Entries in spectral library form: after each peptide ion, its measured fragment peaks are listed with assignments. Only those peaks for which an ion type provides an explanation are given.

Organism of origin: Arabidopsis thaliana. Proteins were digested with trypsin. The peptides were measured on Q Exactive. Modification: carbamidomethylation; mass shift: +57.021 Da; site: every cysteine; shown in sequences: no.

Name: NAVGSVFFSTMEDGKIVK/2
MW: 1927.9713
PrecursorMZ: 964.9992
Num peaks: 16
411.201 5 b5-H2O
429.217 5 b5
510.269 5 b6-H2O
544.380 8 y5
659.411 4 y6
675.354 2 b7
701.360 6 y12^2+
872.452 9 y16^2+
1020.540 9 y9
1107.571 43 y10
1254.644 56 y11
1401.714 100 y12
1500.770 22 y13
1587.819 15 y14
1644.841 80 y15
1666.767 11 b16-NH3
Confidence: very high, 99%

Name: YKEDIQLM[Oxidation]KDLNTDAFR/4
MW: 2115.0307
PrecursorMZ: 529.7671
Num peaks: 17
393.225 100 y3
508.254 78 y4
540.283 22 y9^2+
591.289 10 y5-H2O
609.301 59 y5
613.807 28 y10^2+
632.305 12 b5-NH3
640.822 12 b10^2+
649.321 37 b5
670.337 13 y11^2+
706.319 17 y6-NH3
723.347 16 y6
836.439 18 y7
934.433 18 y8-NH3
951.460 26 y8
1062.537 20 y9-NH3
1079.557 28 y9
Confidence: very high, 99%

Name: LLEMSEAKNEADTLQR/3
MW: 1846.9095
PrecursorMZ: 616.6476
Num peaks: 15
537.782 6 y9^2+
573.299 22 y10^2+
632.336 23 y5
637.825 8 y11^2+
681.335 36 y12^2+
703.375 31 y6
738.349 7 y13-NH3^2+
746.860 45 y13^2+
802.384 61 y14-H2O^2+
811.379 100 y14^2+
832.407 25 y7
867.920 38 y15^2+
946.461 91 y8
1074.564 35 y9
1145.604 34 y10
Confidence: very high, 99%

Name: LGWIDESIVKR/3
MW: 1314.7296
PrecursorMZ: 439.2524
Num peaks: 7
402.284 8 y3
423.740 22 y7^2+
480.278 25 y8^2+
515.365 5 y4
731.444 25 y6
846.473 100 y7
959.554 41 y8
Confidence: very high, 99%

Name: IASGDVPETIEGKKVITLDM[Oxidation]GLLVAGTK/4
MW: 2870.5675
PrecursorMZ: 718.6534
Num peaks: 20
376.223 5 y4
588.372 5 y6
701.460 2 y7
758.487 8 y8
777.112 30 y22^3+
810.469 2 b16-H2O^2+
856.464 3 b25^3+
896.495 11 y26^3+
905.526 7 y9
920.175 7 y27^3+
936.529 3 y18-NH3^2+
945.045 3 y18^2+
965.495 2 b10-H2O
1020.532 8 y10
1052.113 6 y20^2+
1133.162 39 y22-CH4SO^2+
1165.160 100 y22^2+
1170.675 4 y12-CH4SO
1234.677 14 y12
1347.759 4 y13
Confidence: very high, 99%